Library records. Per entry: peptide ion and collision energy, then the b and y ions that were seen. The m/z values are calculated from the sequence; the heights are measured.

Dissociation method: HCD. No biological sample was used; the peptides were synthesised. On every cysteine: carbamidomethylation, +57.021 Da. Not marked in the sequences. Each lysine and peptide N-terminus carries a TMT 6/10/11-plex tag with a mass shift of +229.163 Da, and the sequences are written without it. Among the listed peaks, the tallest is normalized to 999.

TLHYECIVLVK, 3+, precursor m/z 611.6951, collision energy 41
x:291.184; h:729; id:b3++
x:331.218; h:200; id:b1
x:372.716; h:270; id:b4++
x:376.276; h:729; id:y1
x:437.237; h:579; id:b5++
x:444.302; h:759; id:b2
x:475.344; h:579; id:y2
x:517.252; h:400; id:b6++
x:581.361; h:999; id:b3
x:588.428; h:509; id:y3
x:687.497; h:320; id:y4
x:744.424; h:80; id:b4
x:800.581; h:40; id:y5
x:873.467; h:150; id:b5
x:960.611; h:30; id:y6
x:1033.497; h:50; id:b6

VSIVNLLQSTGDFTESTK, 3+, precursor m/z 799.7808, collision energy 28
x:376.276; h:579; id:y1
x:477.323; h:500; id:y2
x:529.355; h:170; id:b3
x:564.355; h:899; id:y3
x:628.423; h:220; id:b4
x:693.398; h:669; id:y4
x:742.466; h:889; id:b5
x:794.446; h:799; id:y5
x:855.550; h:949; id:b6
x:941.514; h:280; id:y6
x:968.634; h:999; id:b7
x:1056.541; h:210; id:y7
x:1096.693; h:529; id:b8
x:1113.562; h:529; id:y8
x:1183.725; h:80; id:b9
x:1214.610; h:180; id:y9
x:1301.642; h:240; id:y10
x:1429.701; h:110; id:y11

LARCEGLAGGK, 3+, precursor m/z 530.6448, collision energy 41
x:285.700; h:190; id:b3++
x:343.254; h:160; id:b1
x:365.715; h:60; id:b4++
x:376.276; h:450; id:y1
x:414.291; h:170; id:b2
x:430.237; h:330; id:b5++
x:433.297; h:390; id:y2
x:458.747; h:250; id:b6++
x:490.319; h:999; id:y3
x:515.289; h:210; id:b7++
x:561.356; h:989; id:y4
x:579.319; h:70; id:b9++
x:624.340; h:160; id:y10++
x:674.440; h:70; id:y5
x:731.461; h:320; id:y6
x:860.504; h:70; id:y7
x:916.487; h:140; id:b6
x:1020.535; h:130; id:y8
x:1100.608; h:60; id:b8
x:1214.651; h:70; id:b10

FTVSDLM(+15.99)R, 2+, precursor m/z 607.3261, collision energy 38
x:175.119; h:480; id:y1
x:322.154; h:10; id:y2
x:377.239; h:260; id:b1
x:435.238; h:100; id:y3
x:478.286; h:220; id:b2
x:577.355; h:190; id:b3
x:664.387; h:90; id:b4
x:736.366; h:10; id:y6
x:779.414; h:999; id:b5
x:837.413; h:10; id:y7
x:892.498; h:160; id:b6

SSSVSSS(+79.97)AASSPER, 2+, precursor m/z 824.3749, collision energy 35
x:175.119; h:999; id:y1
x:317.202; h:360; id:b1
x:401.214; h:450; id:y3
x:404.234; h:180; id:b2
x:488.246; h:310; id:y4
x:491.266; h:420; id:b3
x:575.278; h:220; id:y5
x:590.335; h:410; id:b4
x:646.315; h:240; id:y6
x:677.367; h:410; id:b5
x:717.353; h:440; id:y7

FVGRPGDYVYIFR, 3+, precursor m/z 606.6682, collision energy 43
x:175.119; h:939; id:y1
x:322.187; h:150; id:y2
x:345.218; h:180; id:b4++
x:377.239; h:599; id:b1
x:435.271; h:130; id:y3
x:476.307; h:350; id:b2
x:479.769; h:999; id:b7++
x:533.328; h:270; id:b3
x:561.301; h:450; id:b8++
x:598.335; h:320; id:y4
x:610.835; h:360; id:b9++
x:671.849; h:30; id:y11++
x:689.430; h:40; id:b4
x:692.367; h:370; id:b10++
x:697.403; h:190; id:y5
x:721.383; h:60; id:y12++
x:748.909; h:60; id:b11++
x:822.443; h:50; id:b12++
x:860.466; h:569; id:y6
x:958.531; h:40; id:b7
x:975.493; h:90; id:y7
x:1032.515; h:170; id:y8
x:1121.594; h:50; id:b8
x:1129.568; h:420; id:y9
x:1220.662; h:40; id:b9

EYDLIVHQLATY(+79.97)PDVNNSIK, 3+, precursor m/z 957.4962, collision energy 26
x:376.276; h:290; id:y1
x:489.360; h:50; id:y2
x:550.303; h:220; id:b7++
x:558.317; h:130; id:y8++
x:576.392; h:80; id:y3
x:614.332; h:739; id:b8++
x:637.303; h:130; id:b3
x:670.874; h:799; id:b9++
x:690.435; h:70; id:y4
x:706.393; h:999; id:b10++
x:756.917; h:240; id:b11++
x:765.874; h:60; id:y11++
x:804.478; h:140; id:y5
x:863.471; h:110; id:b5
x:878.431; h:739; id:b12++
x:903.546; h:150; id:y6
x:954.975; h:230; id:y14++
x:962.540; h:270; id:b6
x:984.471; h:200; id:b14++
x:1034.005; h:130; id:b15++
x:1099.599; h:120; id:b7
x:1115.626; h:889; id:y8
x:1117.593; h:150; id:y17++
x:1358.656; h:90; id:y9
x:1459.703; h:320; id:y10
x:1530.740; h:220; id:y11
x:1643.824; h:90; id:y12
x:1755.856; h:60; id:b12

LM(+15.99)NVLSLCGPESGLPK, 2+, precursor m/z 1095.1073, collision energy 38
x:343.254; h:130; id:b1
x:376.276; h:90; id:y1
x:473.328; h:999; id:y2
x:490.290; h:30; id:b2
x:586.413; h:50; id:y3
x:604.333; h:50; id:b3
x:643.434; h:70; id:y4
x:703.401; h:60; id:b4
x:730.466; h:80; id:y5
x:816.485; h:50; id:b5
x:903.517; h:30; id:b6
x:956.561; h:50; id:y7
x:1013.583; h:70; id:y8
x:1016.601; h:10; id:b7
x:1173.614; h:40; id:y9
x:1176.632; h:10; id:b8
x:1233.653; h:10; id:b9
x:1286.698; h:20; id:y10
x:1373.730; h:20; id:y11
x:1486.814; h:10; id:y12

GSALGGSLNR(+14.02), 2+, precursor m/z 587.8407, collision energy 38
x:189.135; h:999; id:y1
x:287.192; h:210; id:b1
x:303.178; h:30; id:y2
x:374.224; h:170; id:b2
x:416.262; h:30; id:y3
x:445.261; h:310; id:b3
x:503.294; h:20; id:y4
x:558.345; h:280; id:b4
x:560.315; h:180; id:y5
x:615.366; h:150; id:b5
x:617.337; h:200; id:y6
x:672.388; h:240; id:b6
x:730.421; h:130; id:y7
x:759.420; h:500; id:b7
x:801.458; h:90; id:y8
x:872.504; h:160; id:b8
x:888.490; h:100; id:y9
x:986.547; h:210; id:b9

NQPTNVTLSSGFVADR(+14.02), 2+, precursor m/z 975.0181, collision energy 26
x:189.135; h:919; id:y1
x:304.162; h:40; id:y2
x:344.213; h:330; id:b1
x:375.199; h:60; id:y3
x:472.272; h:999; id:b2
x:474.267; h:40; id:y4
x:569.324; h:30; id:b3
x:670.372; h:70; id:b4
x:678.357; h:60; id:y6
x:765.389; h:40; id:y7
x:784.415; h:110; id:b5
x:852.421; h:120; id:y8
x:883.484; h:200; id:b6
x:965.505; h:80; id:y9
x:984.531; h:150; id:b7
x:1066.553; h:160; id:y10
x:1097.615; h:130; id:b8
x:1184.647; h:40; id:b9
x:1271.679; h:30; id:b10
x:1279.664; h:50; id:y12
x:1477.765; h:340; id:y14
x:1605.823; h:40; id:y15
x:1760.902; h:150; id:b15

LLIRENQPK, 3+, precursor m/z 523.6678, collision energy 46
x:237.168; h:70; id:y2++
x:343.254; h:689; id:b1
x:363.265; h:60; id:b4++
x:376.276; h:519; id:y1
x:427.787; h:20; id:b5++
x:456.338; h:999; id:b2
x:473.328; h:879; id:y2
x:484.808; h:50; id:b6++
x:500.790; h:20; id:y6++
x:548.837; h:50; id:b7++
x:557.333; h:20; id:y7++
x:569.422; h:350; id:b3
x:601.387; h:20; id:y3
x:613.875; h:30; id:y8++
x:715.430; h:60; id:y4
x:844.473; h:50; id:y5
x:968.609; h:60; id:b6

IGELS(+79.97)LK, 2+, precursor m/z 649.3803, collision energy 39
x:343.254; h:559; id:b1
x:376.276; h:999; id:y1
x:400.276; h:200; id:b2
x:489.360; h:420; id:y2
x:529.318; h:589; id:b3
x:642.402; h:200; id:b4

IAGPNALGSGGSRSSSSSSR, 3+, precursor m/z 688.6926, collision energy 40
x:175.119; h:628; id:y1
x:262.151; h:82; id:y2
x:343.254; h:731; id:b1
x:349.183; h:62; id:y3
x:414.291; h:515; id:b2
x:427.210; h:21; id:y8++
x:436.215; h:124; id:y4
x:470.726; h:10; id:y9++
x:471.313; h:958; id:b3
x:499.237; h:21; id:y10++
x:523.247; h:103; id:y5
x:527.747; h:62; id:y11++
x:568.366; h:10; id:b4
x:571.263; h:41; id:y12++
x:599.774; h:103; id:y13++
x:610.279; h:175; id:y6
x:656.316; h:93; id:y14++
x:682.409; h:834; id:b5
x:684.383; h:72; id:b13++
x:691.835; h:82; id:y15++
x:697.311; h:381; id:y7
x:748.856; h:31; id:y16++
x:753.446; h:803; id:b6
x:797.382; h:258; id:y17++
x:814.931; h:21; id:b16++
x:825.893; h:556; id:y18++
x:853.412; h:72; id:y8
x:858.447; h:41; id:b17++
x:861.412; h:999; id:y19++
x:866.530; h:134; id:b7
x:901.963; h:51; id:b18++
x:940.444; h:41; id:y9
x:945.479; h:319; id:b19++
x:997.466; h:31; id:y10
x:1010.583; h:31; id:b9
x:1054.487; h:21; id:y11
x:1067.605; h:10; id:b10
x:1198.541; h:51; id:y13
x:1211.658; h:10; id:b12
x:1311.625; h:21; id:y14